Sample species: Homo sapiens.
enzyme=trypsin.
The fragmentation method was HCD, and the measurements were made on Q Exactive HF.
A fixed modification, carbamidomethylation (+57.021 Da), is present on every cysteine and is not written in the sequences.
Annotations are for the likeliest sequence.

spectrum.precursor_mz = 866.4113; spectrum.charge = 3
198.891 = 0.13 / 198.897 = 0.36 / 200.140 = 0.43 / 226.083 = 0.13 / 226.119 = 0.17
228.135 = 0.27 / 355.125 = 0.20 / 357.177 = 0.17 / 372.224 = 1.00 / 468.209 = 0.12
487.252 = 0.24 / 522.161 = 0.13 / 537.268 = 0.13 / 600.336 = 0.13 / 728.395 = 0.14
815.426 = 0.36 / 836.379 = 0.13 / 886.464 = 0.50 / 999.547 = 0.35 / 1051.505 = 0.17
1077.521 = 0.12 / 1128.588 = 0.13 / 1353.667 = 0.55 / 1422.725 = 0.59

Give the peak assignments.
y3: 372.22
y13-H3PO4: 1422.73
y8: 886.46
a2: 200.14
y7: 815.43
y9: 999.55
b2: 228.14
y4: 487.25
b3: 357.18
PQ internal: 226.12
y6: 728.40
y10: 1128.59
y5: 600.34
PS[+79.9663]QE internal: 522.16
b8: 836.38
b10: 1077.52

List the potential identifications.
1) NLESSTGFQIPS[+79.9663]QELASQIDPQK 99%

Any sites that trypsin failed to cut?
No missed sites.

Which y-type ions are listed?
y3, y4, y5, y6, y7, y8, y9 and y10.

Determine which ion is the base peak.
The ion at m/z 372.224 is y3, corresponding to the last 3 residues (PQK), charge 1+.